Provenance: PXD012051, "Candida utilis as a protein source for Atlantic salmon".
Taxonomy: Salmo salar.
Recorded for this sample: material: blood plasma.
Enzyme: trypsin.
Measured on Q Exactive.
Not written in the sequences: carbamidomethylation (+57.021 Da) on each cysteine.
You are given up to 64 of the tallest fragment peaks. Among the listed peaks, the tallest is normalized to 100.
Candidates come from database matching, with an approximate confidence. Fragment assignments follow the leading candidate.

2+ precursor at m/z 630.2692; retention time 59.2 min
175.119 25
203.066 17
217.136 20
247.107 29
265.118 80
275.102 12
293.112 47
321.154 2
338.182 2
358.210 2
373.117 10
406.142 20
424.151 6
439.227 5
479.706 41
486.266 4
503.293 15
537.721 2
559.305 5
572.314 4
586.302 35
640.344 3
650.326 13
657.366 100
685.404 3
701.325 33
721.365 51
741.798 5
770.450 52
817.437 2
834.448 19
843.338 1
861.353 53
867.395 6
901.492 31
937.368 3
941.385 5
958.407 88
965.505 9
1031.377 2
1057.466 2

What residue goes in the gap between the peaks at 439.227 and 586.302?
Here the gap is 147.075, a match for phenylalanine (F) with its residue mass of 147.068.

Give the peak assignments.
y1 +R = 175.119 | y2 +Y = 338.182 | y3 +T = 439.227 | y4 +F = 586.302 | y5 +D = 701.325 | y6 +C = 861.353 | y7 +P = 958.407 | y7^2 = 479.706 | y8 +V = 1057.466 | b2 +SD = 203.066 | y2-NH3 = 321.154 | y6-H2O = 843.338 | y7-NH3 = 941.385 | int. PCD = 373.117

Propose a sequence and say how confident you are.
  SDVPCDFTYR | 0.99

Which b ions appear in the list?
b2.

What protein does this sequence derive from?
C type lectin receptor B isoform X1 (LOC100136447, A0ABM3ERE1), residues 233 to 242; number of other genes with the same peptide: 1.